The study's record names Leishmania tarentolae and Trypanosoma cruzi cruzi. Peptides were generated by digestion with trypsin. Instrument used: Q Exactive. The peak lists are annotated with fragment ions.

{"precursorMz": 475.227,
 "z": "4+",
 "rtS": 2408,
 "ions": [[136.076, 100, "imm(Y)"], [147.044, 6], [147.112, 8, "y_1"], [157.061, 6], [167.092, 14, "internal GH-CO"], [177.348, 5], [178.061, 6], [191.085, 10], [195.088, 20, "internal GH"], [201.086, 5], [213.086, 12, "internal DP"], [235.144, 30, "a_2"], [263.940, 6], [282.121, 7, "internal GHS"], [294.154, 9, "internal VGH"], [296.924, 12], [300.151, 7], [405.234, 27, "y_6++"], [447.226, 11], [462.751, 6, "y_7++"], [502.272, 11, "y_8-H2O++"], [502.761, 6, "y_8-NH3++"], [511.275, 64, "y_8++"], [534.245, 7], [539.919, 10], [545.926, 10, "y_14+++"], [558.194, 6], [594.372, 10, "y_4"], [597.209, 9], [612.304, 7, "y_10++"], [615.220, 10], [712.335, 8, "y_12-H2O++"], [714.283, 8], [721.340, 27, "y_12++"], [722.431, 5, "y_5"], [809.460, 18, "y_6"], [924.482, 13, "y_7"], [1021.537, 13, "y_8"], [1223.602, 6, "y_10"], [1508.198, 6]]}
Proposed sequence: YVGHSMSDPDSQYRKK - 99%
Theoretical neutral mass: 1896.8788 Da
Bonds covered: 9 of 15
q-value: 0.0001
Residues whose order the peaks leave open: Y1-V2, G3-H4, S5-M6, S7-D8, Y13-K15